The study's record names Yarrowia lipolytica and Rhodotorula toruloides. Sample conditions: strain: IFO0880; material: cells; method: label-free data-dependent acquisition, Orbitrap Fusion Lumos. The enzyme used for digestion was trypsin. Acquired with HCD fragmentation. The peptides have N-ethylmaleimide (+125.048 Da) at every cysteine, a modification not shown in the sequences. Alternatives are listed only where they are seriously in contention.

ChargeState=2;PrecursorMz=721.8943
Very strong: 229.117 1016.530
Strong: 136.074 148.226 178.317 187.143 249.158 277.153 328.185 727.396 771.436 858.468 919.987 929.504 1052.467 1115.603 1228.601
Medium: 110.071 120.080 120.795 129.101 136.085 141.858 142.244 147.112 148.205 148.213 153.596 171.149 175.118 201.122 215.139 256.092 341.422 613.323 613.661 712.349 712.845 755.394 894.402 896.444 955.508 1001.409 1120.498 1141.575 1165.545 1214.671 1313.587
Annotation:
y1 175.118
y7 771.436
y8 858.468
y9 929.504
y10 1016.530
y11 1115.603
y12 1214.671
b2 229.117
b3 328.185
a2 201.122
Proposed sequence: VEVVSASPDAVTLR [99%]
Modified residues: none
Molecular formula: C62H107N17O22
Monoisotopic mass: 1441.7777 Da
Cleavages seen: 7 of 13
Neutral mass: 1441.774 Da